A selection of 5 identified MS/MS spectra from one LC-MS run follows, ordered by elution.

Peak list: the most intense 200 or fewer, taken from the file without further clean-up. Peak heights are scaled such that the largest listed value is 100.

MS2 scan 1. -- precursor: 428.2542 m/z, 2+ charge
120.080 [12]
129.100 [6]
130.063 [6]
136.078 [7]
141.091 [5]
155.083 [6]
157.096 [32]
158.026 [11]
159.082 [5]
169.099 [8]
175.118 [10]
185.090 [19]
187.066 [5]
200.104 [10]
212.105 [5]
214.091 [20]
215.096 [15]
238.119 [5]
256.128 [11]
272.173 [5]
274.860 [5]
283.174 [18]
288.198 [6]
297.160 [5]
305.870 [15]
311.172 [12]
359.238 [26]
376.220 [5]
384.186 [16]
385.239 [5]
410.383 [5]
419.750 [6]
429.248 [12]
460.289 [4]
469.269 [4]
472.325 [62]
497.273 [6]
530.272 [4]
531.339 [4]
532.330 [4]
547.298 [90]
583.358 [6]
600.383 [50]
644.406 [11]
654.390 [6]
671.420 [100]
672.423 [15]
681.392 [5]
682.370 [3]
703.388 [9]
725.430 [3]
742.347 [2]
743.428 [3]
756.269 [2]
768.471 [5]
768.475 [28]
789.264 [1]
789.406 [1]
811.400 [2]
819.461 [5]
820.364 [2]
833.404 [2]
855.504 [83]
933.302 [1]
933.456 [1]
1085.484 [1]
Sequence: SPAQIALR
P(correct): 99%
Order not fixed by the main ion series: none
Ion assignments:
a_2	157.10
y_1	175.12
b_2	185.09
internal AQ	200.10
b_3-18	238.12
b_3	256.13
y_2	288.20
y_3	359.24
y_7-17(2+)	376.22
b_4	384.19
y_4	472.33
b_5	497.27
y_5-17	583.36
y_5	600.38
y_6-17	654.39
y_6	671.42
y_6+i	672.42
b_7	681.39
y_7	768.47
p	855.50

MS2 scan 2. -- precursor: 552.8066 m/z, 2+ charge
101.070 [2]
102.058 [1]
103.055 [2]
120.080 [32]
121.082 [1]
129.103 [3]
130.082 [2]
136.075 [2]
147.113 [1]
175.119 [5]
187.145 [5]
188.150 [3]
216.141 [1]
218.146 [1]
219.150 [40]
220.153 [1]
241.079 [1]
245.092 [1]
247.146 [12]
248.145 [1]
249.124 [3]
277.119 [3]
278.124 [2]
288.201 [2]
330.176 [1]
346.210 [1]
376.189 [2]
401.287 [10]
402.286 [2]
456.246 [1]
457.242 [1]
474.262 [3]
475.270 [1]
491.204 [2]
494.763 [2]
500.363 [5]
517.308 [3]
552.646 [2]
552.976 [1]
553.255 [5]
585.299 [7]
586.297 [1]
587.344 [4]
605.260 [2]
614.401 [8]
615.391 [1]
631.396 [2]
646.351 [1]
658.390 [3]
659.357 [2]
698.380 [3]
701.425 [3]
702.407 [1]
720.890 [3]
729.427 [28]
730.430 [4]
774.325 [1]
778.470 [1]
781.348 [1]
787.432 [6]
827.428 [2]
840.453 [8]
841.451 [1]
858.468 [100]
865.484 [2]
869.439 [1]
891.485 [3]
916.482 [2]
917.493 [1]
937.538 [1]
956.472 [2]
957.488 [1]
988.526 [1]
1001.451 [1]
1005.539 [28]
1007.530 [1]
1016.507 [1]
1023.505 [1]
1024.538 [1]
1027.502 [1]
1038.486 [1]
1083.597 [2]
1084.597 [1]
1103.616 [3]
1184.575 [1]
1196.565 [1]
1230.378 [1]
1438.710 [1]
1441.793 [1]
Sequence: VFEDNVLIR
P(correct): 99%
Order not fixed by the main ion series: none
Ion assignments:
immonium F	120.08
immonium F+i	121.08
y_1	175.12
a_2	219.15
a_2+i	220.15
b_2	247.15
internal FE-28	249.12
internal FE	277.12
y_2	288.20
b_3	376.19
y_3	401.29
y_3+i	402.29
b_4	491.20
y_8-17(2+)	494.76
y_4	500.36
b_5	605.26
y_5	614.40
y_6	729.43
y_6+i	730.43
y_7-18	840.45
y_7-18+i	841.45
y_7	858.47
y_8-17	988.53
y_8	1005.54

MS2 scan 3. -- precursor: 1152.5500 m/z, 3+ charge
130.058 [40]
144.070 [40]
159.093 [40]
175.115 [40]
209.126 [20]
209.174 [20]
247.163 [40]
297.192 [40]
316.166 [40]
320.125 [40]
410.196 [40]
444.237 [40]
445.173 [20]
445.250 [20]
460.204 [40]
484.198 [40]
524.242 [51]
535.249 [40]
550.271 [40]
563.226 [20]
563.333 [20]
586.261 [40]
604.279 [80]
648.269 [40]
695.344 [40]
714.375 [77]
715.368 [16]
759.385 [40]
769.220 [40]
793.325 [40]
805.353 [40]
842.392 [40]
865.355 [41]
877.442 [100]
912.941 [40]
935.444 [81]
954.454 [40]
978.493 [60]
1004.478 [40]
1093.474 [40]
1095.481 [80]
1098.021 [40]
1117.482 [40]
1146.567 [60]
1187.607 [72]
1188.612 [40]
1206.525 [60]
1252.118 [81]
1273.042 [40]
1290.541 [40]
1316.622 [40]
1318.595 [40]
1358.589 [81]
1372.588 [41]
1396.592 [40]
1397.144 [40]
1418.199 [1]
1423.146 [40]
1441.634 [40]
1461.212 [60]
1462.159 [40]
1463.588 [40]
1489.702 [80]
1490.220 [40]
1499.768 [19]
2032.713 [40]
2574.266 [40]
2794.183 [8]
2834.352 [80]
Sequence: FSVGSGSPYAYGVLDNGYRYDLSVEEAAELAR
P(correct): 90%
Order not fixed by the main ion series: F1-S5, P8-Y9, Y11-D15, N16-D21, L22-E25, E26-A31
Ion assignments:
y_1	175.12
b_3-18	316.17
b_6	535.25
b_7-18	604.28
y_7	759.39
y_16-17(2+)	912.94
b_10-18	935.44
y_17(2+)	978.49
p-18(3+)	1146.57
y_11	1187.61
y_11+i	1188.61
y_22(2+)	1252.12
y_26(2+)	1461.21
y_27(2+)	1489.70
y_23	2574.27
y_25	2834.35

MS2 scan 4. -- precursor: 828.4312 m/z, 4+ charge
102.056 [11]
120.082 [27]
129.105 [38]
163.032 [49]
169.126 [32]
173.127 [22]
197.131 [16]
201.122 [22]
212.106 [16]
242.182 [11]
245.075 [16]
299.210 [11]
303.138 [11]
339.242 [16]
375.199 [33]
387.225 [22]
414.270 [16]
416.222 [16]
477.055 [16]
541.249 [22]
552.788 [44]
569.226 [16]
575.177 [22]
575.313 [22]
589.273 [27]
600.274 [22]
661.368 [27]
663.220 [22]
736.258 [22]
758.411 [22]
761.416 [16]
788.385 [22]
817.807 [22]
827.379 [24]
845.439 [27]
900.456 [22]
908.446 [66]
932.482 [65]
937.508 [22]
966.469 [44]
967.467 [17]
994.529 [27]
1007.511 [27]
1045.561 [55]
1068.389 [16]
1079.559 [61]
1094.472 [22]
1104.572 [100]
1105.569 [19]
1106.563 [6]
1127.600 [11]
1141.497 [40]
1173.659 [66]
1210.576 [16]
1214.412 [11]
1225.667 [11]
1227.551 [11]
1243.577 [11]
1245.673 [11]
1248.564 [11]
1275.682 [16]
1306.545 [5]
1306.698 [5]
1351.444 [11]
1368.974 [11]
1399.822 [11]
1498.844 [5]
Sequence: TVTNQVSLERKPIGM[Oxidation]FFELPVGEFTVNNK
P(correct): 90%
Order not fixed by the main ion series: T1-V2, T3-N4, Q5-L19, G22-F24, T25-V26, N27-K29
Ion assignments:
immonium E	102.06
immonium F	120.08
a_2	173.13
b_2	201.12
y_3	375.20
b_4	416.22
y_10(2+)	552.79
y_5	575.31
y_8	908.45
y_9	1007.51
y_10	1104.57
y_10+i	1105.57
y_10+2i	1106.56

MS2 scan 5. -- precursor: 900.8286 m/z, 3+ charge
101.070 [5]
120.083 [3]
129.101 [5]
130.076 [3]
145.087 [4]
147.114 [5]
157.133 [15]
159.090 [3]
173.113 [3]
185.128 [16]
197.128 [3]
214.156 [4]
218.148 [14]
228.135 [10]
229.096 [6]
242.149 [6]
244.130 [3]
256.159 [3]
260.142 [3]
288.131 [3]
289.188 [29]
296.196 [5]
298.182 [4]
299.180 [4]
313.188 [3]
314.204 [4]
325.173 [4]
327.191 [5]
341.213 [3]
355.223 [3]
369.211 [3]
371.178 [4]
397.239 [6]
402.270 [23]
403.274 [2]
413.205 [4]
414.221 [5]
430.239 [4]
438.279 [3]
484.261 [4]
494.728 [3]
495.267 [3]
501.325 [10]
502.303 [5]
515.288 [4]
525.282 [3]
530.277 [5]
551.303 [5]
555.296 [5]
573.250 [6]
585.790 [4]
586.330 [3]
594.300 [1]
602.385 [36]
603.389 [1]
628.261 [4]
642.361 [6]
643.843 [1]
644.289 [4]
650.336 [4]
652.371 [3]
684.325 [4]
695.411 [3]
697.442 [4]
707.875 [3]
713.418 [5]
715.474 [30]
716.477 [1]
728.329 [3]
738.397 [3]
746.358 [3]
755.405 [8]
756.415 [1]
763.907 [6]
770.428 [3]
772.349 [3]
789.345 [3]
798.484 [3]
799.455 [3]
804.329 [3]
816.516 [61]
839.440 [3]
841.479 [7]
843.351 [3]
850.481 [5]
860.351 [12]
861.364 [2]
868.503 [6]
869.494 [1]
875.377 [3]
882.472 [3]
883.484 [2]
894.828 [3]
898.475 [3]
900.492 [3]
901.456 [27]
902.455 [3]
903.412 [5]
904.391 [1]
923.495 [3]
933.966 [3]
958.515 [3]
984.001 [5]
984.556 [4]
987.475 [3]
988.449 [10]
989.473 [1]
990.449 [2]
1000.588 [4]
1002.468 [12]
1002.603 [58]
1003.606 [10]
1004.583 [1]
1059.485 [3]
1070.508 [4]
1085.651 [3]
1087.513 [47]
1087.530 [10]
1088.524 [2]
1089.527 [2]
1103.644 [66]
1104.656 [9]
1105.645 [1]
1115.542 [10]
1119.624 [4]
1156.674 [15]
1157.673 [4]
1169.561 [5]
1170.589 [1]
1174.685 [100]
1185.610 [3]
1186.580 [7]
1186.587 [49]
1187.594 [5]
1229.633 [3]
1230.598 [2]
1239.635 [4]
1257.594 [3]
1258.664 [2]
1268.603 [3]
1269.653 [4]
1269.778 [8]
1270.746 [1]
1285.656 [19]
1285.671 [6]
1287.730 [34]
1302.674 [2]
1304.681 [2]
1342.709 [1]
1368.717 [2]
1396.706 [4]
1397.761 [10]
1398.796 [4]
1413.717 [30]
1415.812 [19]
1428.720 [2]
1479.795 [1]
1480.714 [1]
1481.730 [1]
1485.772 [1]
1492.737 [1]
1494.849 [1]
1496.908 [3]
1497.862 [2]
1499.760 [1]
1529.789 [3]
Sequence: AINNC[Carbamidomethyl]ATDKVVVQIATWTLTVIAAK
P(correct): 99%
Order not fixed by the main ion series: A1-I2, N3-C5, T7-D8, T20-V21
Ion assignments:
immonium Q	101.07
y_1-18	129.10
y_1	147.11
a_2	157.13
immonium W	159.09
b_2	185.13
internal QI-28	214.16
y_2	218.15
internal IN	228.14
internal QI	242.15
internal DK	244.13
y_3	289.19
internal QIA	313.19
y_4	402.27
y_4+i	403.27
b_9(2+)	494.73
b_5	573.25
y_6	602.39
y_6+i	603.39
b_6	644.29
y_7	715.47
y_7+i	716.48
b_14-17(2+)	755.41
b_14(2+)	763.91
y_15-18(2+)	798.48
y_8	816.52
b_8	860.35
p-18(3+)	894.83
b_17-18(2+)	933.97
b_9	988.45
y_9	1002.60
y_9+i	1003.61
b_10-17	1070.51
y_10-18	1085.65
b_10	1087.51
b_10+i	1088.52
b_10+2i	1089.53
y_10	1103.64
y_10+i	1104.66
y_11-18	1156.67
y_11-18+i	1157.67
b_11-17	1169.56
y_11	1174.69
b_11	1186.59
b_11+i	1187.59
y_23(2+)	1258.66
y_12-18	1269.78
y_12-17	1270.75
b_12	1285.66
b_13-17	1396.71
y_13-17	1398.80
b_13	1413.72
y_13	1415.81
y_14-18	1496.91
y_14-17	1497.86

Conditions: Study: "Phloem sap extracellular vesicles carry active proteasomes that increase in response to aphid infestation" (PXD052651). Derived from Cucumis melo var. momordica. The study characterises the proteome of extracellular vesicles isolated from melon phloem sap and asks how it changes in response to aphid infestation. Vesicle samples from aphid-infested and non-infested plants were analysed; each run holds two pooled samples, with two runs per condition. Conditions of this sample: material: phloem sap extracellular vesicles. The enzyme used for digestion was trypsin. The peptides were measured on TripleTOF 5600.